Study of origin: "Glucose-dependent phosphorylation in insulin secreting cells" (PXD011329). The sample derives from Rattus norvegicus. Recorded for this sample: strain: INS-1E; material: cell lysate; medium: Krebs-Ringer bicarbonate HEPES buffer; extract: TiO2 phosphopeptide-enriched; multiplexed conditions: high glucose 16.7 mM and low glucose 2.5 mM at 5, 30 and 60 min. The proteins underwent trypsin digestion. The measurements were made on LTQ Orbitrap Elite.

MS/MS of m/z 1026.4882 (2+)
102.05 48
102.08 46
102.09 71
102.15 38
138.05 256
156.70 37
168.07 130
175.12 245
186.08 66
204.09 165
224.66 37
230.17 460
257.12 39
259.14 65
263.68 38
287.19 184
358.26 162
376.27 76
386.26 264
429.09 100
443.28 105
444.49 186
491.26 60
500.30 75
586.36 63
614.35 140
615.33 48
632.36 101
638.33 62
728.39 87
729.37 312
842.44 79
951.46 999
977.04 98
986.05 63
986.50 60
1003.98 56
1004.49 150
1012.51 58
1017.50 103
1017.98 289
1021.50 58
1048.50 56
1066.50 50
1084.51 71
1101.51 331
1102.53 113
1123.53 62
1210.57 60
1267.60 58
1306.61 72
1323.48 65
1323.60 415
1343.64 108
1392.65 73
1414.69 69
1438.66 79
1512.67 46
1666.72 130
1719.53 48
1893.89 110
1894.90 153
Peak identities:
951.46 → y10
230.17 → whole tag
1101.51 → b11
1017.98 → precursor-NH3++
386.26 → b2
175.12 → y1
287.19 → b1
358.26 → a2
614.35 → b5
1666.72 → y19
1343.64 → b15
443.28 → b3
1017.50 → precursor-H2O++
728.39 → b6
1438.66 → y16
842.44 → b8
500.30 → b4
259.14 → y2-NH3
586.36 → a5
638.33 → y5
1123.53 → y12
986.50 → b10
491.26 → y4
1048.50 → y11-H2O
1066.50 → y11
257.12 → GGAA internal
Match: (tmt)-GVGGNNGGSGN(deam)GGGAAFSQTR
How sure: almost certain
Other candidates: none
PTMs: a TMT 6/10/11-plex tag on the N-terminus and deamidation on N11
Precursor error: -0.0 ppm
Share of listed intensity explained: 55%
Bond coverage: 14 of 20
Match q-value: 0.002
Protein match: Transcription factor Sp1 (Sp1, Q01714)
Position in protein: 19-39
Organism: Rattus norvegicus
Observed mass: 2050.962 Da